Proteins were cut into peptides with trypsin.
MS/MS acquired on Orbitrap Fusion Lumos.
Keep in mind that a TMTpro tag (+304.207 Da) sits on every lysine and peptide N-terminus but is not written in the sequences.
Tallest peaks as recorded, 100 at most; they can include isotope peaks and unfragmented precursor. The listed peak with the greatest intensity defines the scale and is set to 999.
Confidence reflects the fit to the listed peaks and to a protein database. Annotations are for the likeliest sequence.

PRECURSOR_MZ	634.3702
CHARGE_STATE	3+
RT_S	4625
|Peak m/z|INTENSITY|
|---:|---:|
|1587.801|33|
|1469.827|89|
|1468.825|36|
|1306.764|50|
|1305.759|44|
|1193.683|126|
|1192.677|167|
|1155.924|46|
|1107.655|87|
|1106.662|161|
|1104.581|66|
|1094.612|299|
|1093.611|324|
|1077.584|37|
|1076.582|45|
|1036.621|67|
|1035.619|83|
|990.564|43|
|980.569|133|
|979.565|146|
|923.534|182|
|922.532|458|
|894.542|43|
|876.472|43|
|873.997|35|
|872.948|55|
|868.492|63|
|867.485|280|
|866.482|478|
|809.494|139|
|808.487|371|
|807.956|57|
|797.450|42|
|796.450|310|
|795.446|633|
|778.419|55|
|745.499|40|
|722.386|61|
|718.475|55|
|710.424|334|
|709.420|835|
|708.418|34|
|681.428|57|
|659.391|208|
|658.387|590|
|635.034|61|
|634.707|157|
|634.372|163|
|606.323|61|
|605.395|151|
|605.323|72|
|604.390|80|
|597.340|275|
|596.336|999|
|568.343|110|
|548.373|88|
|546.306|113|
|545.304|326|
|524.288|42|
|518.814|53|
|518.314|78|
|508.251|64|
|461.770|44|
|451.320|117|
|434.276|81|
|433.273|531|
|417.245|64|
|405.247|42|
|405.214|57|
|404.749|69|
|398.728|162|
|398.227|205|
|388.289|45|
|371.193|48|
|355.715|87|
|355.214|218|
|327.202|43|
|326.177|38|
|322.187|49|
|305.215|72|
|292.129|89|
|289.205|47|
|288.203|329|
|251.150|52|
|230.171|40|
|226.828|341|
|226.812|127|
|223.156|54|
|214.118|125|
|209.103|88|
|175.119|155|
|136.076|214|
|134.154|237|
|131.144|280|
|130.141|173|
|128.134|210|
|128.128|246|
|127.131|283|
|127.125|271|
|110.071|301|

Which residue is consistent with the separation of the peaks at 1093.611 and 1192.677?
Observed difference: 99.066. Matching residue: valine (V). Residue mass: 99.068.

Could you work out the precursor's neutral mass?
(m/z − 1.00728) × 3 = 1900.089 Da.

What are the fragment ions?
175.119: y1, 288.203: y2, 417.245: y3, 545.304: y4, 658.387: y5, 795.446: y6, 398.227: y6^2, 866.482: y7, 979.565: y8, 1093.611: y9, 1192.677: y10, 1305.759: y11, 1468.825: y12, 433.273: b1, 596.336: b2, 709.420: b3, 808.487: b4, 922.532: b5, 1035.619: b6, 1106.662: b7, 778.419: y6-NH3, 1076.582: y9-NH3, 568.343: a2, 681.428: a3, 634.372: precursor^3, 209.103: int. AH, 214.118: int. VN, 223.156: int. HL-CO, 251.150: int. HL, 322.187: int. LAH, 327.202: int. LVN, 371.193: int. LQE, 508.251: int. HLQE, 110.071: imm(H), 136.076: imm(Y), 305.215: cleaved tag, 127.125: reporter, 127.131: reporter, 128.128: reporter, 128.134: reporter, 130.141: reporter, 131.144: reporter, 134.154: reporter, 289.205: y2 M+1, 398.728: y6^2 M+1, 434.276: b1 M+1, 546.306: y4 M+1, 597.340: b2 M+1, 634.707: precursor^3 M+1, 659.391: y5 M+1, 710.424: b3 M+1, 796.450: y6 M+1, 797.450: y6 M+2, 809.494: b4 M+1, 867.485: y7 M+1, 868.492: y7 M+2, 923.534: b5 M+1, 980.569: y8 M+1, 1036.621: b6 M+1, 1077.584: y9-NH3 M+1, 1094.612: y9 M+1, 1193.683: y10 M+1, 1306.764: y11 M+1

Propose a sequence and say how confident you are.
QYLVNLAHLQEIR (very high)

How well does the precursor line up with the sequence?
+1.7 ppm, based on a calculated m/z of 634.3691.

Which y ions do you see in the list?
y1, y2, y3, y4, y5, y6, y7, y8, y9, y10, y11 and y12.

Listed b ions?
b1, b2, b3, b4, b5, b6 and b7.

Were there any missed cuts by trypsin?
Missed sites: 0.